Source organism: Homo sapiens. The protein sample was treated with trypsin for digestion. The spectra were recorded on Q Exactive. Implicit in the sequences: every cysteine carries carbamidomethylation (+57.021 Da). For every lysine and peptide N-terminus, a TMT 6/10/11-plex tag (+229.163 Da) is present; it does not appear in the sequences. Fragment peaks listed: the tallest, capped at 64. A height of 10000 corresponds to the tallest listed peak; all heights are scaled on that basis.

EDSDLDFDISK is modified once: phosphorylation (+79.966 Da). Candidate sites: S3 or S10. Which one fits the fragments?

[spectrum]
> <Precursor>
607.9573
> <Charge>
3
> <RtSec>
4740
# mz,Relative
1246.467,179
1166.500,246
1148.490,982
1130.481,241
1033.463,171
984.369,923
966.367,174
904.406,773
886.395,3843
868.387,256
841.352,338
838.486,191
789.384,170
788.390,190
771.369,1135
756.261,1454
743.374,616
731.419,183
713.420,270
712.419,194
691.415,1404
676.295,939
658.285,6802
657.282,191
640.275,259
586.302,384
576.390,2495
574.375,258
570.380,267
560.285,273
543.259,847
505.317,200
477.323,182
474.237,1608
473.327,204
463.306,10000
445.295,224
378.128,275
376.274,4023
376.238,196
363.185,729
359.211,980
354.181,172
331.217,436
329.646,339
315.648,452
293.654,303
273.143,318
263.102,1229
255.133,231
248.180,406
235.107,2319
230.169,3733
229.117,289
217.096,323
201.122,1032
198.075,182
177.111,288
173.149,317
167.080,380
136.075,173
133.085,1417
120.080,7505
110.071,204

S3, not S10, is consistent with y2 at 463.306, y3 at 576.390 and b4 at 756.261. Result: site S3, EDS[Phospho]DLDFDISK.

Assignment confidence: 0.99
Peaks accounted for: y1 376.274 | y2 463.306 | y3 576.390 | y4 691.415 | y5 838.486 | b1 359.211 | b2 474.237 | b4 756.261 | b6 984.369 | b8 1246.467 | y2-H2O 445.295 | b3-H3PO4 543.259 | b4-H3PO4 658.285 | b5-H3PO4 771.369 | b6-H3PO4 886.395 | b6-H2O 966.367 | b7-H3PO4 1033.463 | b8-H3PO4 1148.490 | a1 331.217 | internal IS 201.122 | internal DL 229.117 | internal DF-CO 235.107 | internal DF 263.102 | internal DFD 378.128 | imm(F) 120.080 | intact tag 230.169